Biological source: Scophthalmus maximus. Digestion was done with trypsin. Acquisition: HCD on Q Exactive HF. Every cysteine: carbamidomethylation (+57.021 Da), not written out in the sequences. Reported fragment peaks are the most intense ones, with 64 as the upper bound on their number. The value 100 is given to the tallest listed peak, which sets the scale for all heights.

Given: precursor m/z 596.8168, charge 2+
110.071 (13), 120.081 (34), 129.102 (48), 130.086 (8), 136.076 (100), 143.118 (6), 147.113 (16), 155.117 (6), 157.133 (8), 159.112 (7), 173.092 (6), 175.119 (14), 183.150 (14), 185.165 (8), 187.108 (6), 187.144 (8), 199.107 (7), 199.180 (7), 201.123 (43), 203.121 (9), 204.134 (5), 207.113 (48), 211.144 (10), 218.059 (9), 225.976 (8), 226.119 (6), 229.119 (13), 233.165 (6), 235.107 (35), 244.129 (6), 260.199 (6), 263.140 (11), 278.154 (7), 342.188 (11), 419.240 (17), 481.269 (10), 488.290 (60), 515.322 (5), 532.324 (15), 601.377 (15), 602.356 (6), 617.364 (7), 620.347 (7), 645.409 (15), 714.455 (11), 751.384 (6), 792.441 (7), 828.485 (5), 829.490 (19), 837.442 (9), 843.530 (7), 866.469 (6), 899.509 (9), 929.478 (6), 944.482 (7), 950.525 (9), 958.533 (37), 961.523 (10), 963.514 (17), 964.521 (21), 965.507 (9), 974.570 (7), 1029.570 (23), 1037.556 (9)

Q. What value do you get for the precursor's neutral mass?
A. 1191.619 Da = 2 × (m/z − 1.00728).

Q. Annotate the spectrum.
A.
* 147.113 = y1 +K
* 260.199 = y2 +L
* 488.290 = y4 +PM
* 601.377 = y5 +L
* 714.455 = y6 +L
* 829.490 = y7 +D
* 958.533 = y8 +E
* 1029.570 = y9 +A
* 235.107 = b2 +YA
* 129.102 = y1-H2O
* 130.086 = y1-NH3
* 207.113 = a2
* 183.150 = LP-CO internal
* 201.123 = DL-CO internal
* 211.144 = LP internal
* 229.119 = DL internal
* 342.188 = LPM internal
* 136.076 = imm(Y)

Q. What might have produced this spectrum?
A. {"YAEDLLPMLK": "99%"}